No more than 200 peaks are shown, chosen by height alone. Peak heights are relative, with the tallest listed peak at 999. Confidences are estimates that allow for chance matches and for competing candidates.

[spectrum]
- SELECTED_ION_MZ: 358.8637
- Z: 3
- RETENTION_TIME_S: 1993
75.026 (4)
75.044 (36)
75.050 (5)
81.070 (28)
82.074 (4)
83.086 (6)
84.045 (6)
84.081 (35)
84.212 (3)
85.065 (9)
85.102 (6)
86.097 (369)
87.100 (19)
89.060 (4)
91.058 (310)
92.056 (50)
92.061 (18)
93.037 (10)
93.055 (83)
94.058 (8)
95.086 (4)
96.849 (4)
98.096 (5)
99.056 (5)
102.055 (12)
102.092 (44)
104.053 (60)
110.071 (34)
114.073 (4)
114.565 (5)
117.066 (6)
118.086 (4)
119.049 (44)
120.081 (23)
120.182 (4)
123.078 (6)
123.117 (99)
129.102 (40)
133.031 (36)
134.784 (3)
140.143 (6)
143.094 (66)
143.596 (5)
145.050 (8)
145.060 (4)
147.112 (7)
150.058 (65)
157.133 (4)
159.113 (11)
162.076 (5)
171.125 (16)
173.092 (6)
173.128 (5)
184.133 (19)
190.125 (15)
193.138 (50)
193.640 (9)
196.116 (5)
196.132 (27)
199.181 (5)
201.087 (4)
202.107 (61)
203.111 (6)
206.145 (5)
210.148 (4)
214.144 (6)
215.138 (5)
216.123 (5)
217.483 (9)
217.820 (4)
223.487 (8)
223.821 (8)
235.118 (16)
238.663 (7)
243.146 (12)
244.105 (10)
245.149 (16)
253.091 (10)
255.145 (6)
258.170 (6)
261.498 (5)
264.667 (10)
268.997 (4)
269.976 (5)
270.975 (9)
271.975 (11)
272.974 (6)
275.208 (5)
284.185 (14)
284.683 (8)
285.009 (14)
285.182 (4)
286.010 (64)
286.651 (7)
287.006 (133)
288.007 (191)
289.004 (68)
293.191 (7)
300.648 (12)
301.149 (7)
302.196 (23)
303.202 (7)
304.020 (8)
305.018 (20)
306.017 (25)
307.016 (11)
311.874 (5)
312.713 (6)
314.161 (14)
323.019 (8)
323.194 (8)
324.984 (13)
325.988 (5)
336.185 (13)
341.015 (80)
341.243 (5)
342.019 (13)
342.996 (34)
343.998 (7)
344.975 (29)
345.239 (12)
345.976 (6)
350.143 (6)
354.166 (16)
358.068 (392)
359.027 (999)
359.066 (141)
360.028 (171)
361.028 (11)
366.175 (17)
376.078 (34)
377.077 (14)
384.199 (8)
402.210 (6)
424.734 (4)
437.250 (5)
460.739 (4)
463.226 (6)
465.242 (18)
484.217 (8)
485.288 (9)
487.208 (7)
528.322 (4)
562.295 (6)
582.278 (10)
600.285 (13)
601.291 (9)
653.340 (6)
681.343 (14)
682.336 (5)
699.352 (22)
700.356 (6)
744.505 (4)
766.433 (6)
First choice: HPHDLVILM [very likely, 95%]
Modifications: none
Elemental formula: C49H79N13O12S
Calculated monoisotopic mass: 1073.5692 Da
Cleavages seen: 5 of 8
From protein: Tetratricopeptide repeat protein 17 (TTC17, Q96AE7)
Position in protein: 62-70
Residues the ladder does not order: H1-P2, H3-D4
Peak annotations: imm L/I = 86.097 | y(1) = 150.058 | imm M = 104.053 | imm H = 110.071 | b(6) = 699.352 | imm L/I 13C = 87.100 | internal HDLV = 465.242 | internal HDL = 366.175 | b(3)-H2O = 354.166 | b(2) = 235.118 | b(6)-H2O = 681.343 | b(5) = 600.285 | b(5)(2+) = 300.648 | b(5)-H2O = 582.278 | b(4)(2+) = 244.105 | b(5) 13C = 601.291 | b(5)(2+) 13C = 301.149 | b(4) = 487.208 | internal PHDLV = 562.295 | b(6) 13C = 700.356 | internal PHDL = 463.226 | internal PHD = 350.143

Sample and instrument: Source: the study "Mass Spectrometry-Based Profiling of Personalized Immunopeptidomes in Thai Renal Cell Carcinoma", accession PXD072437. Organism of origin: Homo sapiens. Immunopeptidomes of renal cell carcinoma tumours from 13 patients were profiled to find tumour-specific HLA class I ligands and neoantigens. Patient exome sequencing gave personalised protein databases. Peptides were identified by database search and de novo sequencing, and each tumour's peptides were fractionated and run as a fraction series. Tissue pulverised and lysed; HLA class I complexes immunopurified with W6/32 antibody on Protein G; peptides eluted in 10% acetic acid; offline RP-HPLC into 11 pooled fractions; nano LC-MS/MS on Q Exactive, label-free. Experimental condition: material: kidney tumour tissue; clinical group: renal cell carcinoma; extract: HLA class I immunopeptides (W6/32 immunoprecipitation); fraction: 6. A protease was not used on the sample before the peptides were measured. Spectra from Q Exactive HF.